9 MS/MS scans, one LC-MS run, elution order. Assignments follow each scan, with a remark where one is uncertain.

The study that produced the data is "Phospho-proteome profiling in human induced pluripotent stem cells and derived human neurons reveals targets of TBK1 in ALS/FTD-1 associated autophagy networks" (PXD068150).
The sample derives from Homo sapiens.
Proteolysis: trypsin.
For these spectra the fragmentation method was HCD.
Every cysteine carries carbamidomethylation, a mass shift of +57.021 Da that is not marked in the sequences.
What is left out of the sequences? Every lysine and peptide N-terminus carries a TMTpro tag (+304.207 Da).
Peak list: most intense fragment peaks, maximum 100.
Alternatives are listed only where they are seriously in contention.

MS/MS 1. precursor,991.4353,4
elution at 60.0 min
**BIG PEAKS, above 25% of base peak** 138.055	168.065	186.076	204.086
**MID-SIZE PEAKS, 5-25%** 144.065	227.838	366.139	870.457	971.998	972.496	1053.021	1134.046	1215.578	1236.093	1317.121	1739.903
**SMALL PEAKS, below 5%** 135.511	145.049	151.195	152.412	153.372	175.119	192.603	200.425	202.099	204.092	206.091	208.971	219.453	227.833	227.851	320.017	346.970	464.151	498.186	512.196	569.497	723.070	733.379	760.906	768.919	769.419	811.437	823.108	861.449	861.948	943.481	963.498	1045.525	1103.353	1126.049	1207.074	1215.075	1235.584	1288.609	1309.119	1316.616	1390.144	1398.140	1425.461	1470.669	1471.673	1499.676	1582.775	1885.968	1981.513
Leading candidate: no confident match

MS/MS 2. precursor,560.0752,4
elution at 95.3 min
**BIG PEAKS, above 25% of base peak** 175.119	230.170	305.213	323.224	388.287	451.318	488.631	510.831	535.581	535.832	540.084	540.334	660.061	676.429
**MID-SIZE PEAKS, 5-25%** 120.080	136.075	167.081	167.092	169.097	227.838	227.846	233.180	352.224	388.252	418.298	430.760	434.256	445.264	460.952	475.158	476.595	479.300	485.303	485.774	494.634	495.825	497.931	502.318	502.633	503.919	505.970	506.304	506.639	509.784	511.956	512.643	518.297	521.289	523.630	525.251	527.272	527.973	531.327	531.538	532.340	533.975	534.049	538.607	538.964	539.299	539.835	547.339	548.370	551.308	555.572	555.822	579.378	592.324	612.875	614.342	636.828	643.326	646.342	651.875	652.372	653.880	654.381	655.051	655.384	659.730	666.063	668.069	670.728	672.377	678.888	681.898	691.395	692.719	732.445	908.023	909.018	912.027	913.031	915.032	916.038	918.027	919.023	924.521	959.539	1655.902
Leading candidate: ETGVTKRT(+79.97)PQK
Assignment confidence: 0.80
Peak assignments: 305.213 (whole tag); 434.256 (b1); 451.318 (y1); 460.952 (b7^3); 521.289 (b8^3); 535.581 (precursor-98^4); 535.832 (precursor-98^4 13C); 555.572 (precursor-18^4); 555.822 (precursor-17^4); 579.378 (y2); 592.324 (b3); 612.875 (b6^2); 676.429 (y3); 691.395 (b4); 732.445 (b8-98^2)

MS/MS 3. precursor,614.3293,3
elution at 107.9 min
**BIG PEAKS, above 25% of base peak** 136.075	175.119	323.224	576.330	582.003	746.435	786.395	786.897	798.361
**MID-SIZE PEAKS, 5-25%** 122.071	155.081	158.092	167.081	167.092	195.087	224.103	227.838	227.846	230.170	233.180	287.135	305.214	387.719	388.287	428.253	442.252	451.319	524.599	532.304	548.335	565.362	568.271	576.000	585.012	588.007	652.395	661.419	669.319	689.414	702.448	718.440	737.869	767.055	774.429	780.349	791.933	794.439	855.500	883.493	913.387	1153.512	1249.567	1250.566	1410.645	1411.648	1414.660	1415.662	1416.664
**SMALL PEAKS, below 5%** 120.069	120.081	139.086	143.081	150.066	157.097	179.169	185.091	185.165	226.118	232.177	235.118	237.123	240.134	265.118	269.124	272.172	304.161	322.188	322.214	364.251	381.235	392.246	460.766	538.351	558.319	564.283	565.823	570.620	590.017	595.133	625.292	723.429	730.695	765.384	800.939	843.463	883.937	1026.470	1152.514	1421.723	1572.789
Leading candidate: no reliable match

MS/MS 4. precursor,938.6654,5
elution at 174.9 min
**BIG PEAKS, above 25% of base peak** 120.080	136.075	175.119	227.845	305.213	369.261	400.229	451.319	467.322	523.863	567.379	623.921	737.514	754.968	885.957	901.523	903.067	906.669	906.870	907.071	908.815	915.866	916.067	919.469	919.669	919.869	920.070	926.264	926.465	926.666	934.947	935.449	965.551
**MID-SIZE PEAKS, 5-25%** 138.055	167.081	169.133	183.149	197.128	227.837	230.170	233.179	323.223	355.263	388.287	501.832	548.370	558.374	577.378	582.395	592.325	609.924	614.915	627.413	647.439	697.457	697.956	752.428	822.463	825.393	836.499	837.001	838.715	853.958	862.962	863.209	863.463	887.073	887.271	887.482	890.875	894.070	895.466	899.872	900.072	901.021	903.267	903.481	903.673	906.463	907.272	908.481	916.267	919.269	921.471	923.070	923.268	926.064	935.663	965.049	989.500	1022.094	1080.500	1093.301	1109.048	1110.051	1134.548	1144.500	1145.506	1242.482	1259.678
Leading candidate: no confident match

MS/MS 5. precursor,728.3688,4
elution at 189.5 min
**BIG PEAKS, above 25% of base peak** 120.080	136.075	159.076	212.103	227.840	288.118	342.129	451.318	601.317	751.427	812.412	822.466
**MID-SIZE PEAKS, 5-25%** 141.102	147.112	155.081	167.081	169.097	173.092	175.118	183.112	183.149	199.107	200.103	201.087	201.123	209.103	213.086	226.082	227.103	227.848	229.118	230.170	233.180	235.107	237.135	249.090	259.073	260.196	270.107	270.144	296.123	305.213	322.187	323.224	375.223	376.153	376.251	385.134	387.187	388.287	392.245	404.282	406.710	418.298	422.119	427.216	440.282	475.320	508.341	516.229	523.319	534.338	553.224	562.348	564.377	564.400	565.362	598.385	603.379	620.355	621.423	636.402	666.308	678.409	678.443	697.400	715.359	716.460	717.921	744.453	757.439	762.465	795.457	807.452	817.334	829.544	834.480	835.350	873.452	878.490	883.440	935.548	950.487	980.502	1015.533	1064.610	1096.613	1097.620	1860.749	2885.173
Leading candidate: no reliable match

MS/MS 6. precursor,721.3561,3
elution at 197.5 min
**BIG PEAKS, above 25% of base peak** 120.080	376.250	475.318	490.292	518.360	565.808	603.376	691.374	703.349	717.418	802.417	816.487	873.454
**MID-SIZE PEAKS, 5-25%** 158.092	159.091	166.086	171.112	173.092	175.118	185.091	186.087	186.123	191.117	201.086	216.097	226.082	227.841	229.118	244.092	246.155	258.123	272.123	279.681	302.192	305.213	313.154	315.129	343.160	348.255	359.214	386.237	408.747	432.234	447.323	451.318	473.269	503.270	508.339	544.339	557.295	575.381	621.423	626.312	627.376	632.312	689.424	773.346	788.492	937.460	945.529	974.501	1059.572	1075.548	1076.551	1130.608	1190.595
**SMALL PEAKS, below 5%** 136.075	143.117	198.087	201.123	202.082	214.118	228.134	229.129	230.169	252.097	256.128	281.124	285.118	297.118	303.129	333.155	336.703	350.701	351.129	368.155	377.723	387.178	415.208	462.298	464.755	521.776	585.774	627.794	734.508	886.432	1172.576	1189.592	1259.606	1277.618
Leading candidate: unknown

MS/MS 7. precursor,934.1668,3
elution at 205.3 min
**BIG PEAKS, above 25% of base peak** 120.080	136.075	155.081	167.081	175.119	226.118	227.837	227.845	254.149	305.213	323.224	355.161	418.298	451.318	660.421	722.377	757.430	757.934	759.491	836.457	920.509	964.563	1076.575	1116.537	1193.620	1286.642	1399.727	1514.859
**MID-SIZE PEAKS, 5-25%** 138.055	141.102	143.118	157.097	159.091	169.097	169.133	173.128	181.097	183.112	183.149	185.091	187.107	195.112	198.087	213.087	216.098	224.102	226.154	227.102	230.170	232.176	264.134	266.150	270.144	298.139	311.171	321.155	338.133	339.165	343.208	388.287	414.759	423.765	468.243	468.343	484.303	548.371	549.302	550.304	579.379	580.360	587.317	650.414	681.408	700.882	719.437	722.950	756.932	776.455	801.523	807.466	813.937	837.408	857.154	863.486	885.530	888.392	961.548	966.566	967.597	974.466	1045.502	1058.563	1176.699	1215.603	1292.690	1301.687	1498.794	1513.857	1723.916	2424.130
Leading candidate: no confident match

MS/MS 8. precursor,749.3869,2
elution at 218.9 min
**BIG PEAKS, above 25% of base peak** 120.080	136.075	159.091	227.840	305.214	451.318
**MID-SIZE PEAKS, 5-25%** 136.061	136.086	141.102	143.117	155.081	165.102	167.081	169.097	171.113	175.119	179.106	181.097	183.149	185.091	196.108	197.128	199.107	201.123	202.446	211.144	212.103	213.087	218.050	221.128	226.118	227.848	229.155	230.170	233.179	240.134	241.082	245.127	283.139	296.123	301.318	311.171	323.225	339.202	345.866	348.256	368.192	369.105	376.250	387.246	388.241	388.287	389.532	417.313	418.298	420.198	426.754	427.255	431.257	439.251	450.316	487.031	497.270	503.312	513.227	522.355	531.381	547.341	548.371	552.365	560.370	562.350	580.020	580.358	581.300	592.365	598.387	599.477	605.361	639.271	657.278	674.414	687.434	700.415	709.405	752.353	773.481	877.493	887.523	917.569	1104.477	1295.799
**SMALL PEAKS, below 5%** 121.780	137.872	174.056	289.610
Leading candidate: none found

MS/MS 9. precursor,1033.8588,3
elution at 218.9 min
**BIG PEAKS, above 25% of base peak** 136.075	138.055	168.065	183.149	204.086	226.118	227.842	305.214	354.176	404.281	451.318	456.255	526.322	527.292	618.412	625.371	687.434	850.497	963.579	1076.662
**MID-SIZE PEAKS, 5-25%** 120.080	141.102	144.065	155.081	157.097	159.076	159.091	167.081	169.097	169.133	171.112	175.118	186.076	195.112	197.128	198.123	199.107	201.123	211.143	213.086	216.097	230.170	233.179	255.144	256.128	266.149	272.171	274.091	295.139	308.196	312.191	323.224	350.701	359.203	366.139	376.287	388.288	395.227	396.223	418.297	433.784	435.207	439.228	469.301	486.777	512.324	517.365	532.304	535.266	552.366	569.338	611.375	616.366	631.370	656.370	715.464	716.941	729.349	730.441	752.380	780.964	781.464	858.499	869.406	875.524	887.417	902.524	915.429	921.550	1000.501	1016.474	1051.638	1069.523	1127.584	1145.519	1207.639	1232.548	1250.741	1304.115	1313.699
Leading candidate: SAS(+79.97)VSALSLIITADDGSGGPLM(+15.99)SPLSPR
Assignment confidence: 0.70
Could also be: S(+79.97)ASVSALSLIITADDGSGGPLM(+15.99)SPLSPR - 0.15
The site of the modification is ambiguous.
Taxon: Homo sapiens
Peak assignments (first sequence): 175.118 (y1); 255.144 (y2-17); 272.171 (y2); 305.214 (whole tag); 359.203 (y3); 532.304 (b3-98); 569.338 (y5); 631.370 (b4-98); 656.370 (y6); 729.349 (b4); 869.406 (b6-18); 887.417 (b6); 902.524 (b7-98); 1000.501 (b7); 1069.523 (b8-18); 1127.584 (y11); 1207.639 (y13-64); 1313.699 (b10)